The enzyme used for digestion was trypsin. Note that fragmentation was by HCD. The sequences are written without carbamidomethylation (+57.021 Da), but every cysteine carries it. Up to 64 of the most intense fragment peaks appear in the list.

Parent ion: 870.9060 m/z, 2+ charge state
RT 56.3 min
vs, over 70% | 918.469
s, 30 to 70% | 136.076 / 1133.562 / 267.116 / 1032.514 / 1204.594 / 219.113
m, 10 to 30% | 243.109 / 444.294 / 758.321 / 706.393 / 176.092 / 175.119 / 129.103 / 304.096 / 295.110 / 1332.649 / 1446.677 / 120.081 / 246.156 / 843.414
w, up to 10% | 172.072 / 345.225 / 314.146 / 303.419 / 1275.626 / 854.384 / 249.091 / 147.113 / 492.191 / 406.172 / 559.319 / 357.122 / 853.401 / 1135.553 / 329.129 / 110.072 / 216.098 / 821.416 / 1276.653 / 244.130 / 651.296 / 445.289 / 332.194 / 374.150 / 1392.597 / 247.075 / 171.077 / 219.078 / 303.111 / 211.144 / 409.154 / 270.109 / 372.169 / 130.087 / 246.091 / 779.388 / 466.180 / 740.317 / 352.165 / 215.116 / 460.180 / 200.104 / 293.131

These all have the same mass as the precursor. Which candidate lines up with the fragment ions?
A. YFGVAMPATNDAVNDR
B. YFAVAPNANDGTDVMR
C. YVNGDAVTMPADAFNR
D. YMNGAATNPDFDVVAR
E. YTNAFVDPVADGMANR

D fits best.

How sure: almost certain, 99%
Fragment assignments:
120.081 → immonium F
136.076 → immonium Y
172.072 → internal-NG
175.119 → y1
200.104 → internal-GAA
216.098 → internal-TN
243.109 → internal-NGA
244.130 → internal-AAT
246.091 → internal-MN
246.156 → y2
267.116 → a2
295.110 → b2
303.111 → internal-MNG
314.146 → internal-NGAA
345.225 → y3
374.150 → internal-MNGA
409.154 → b3
444.294 → y4
466.180 → b4
559.319 → y5
706.393 → y6
821.416 → y7
918.469 → y8
1032.514 → y9
1133.562 → y10
1204.594 → y11
1275.626 → y12
1332.649 → y13